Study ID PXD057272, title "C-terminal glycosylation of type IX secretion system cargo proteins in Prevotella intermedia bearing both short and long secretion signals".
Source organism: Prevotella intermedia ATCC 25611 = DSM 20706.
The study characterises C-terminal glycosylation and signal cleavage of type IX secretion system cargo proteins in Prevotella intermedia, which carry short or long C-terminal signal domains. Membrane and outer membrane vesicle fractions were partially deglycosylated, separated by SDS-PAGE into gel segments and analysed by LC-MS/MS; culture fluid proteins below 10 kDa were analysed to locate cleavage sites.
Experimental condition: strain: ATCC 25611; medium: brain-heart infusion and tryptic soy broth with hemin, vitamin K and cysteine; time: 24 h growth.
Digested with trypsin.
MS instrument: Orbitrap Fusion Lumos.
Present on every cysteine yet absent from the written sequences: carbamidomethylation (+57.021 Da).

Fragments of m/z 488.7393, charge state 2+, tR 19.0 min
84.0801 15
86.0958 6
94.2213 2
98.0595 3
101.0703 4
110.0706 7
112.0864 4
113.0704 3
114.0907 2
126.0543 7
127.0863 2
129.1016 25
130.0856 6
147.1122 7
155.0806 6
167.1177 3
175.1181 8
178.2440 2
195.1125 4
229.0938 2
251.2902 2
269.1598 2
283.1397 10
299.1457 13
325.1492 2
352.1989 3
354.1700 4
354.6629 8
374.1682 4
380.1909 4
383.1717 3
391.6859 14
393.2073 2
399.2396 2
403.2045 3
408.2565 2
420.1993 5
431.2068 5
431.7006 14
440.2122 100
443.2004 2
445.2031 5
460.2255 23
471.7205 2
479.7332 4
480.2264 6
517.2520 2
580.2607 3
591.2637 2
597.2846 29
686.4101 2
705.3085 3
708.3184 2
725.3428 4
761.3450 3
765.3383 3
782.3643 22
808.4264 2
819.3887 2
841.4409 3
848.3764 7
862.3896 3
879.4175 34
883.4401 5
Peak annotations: y1 (175.1181) | y3 (403.2045) | y4 (460.2255) | y5 (597.2846) | y5++ (299.1457) | y6 (725.3428) | y7 (782.3643) | y7++ (391.6859) | y8 (879.4175) | y8++ (440.2122) | b2 (195.1125) | b4 (380.1909) | b5 (517.2520) | y4-NH3 (443.2004) | y5-NH3 (580.2607) | y6-NH3 (708.3184) | y6-NH3++ (354.6629) | y7-NH3 (765.3383) | y7-NH3++ (383.1717) | y8-NH3 (862.3896) | y8-NH3++ (431.7006) | a2 (167.1177) | a4 (352.1989) | prec-H2O++ (479.7332) | prec-NH3++ (480.2264) | PG-CO internal (127.0863) | PG internal (155.0806) | NN internal (229.0938) | PGQ internal (283.1397) | PGQH internal (420.1993) | PGQHGN internal (591.2637) | imm Q (101.0703) | imm H (110.0706) | imm R-NH3 (112.0864)
Match: PPGQHGNNR 0.99
Modifications: none | Chemical formula: C39H61N17O13 | Intensity explained: 72% | Bond coverage: 7 of 8 | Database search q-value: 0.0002 | Source protein: Small ribosomal subunit protein uS4 (rpsD, A0A0H5BM77) | Protein positions: 32-40 | Species: Prevotella intermedia | Neutral mass: 975.464 Da | Termini: one end was not made by the enzyme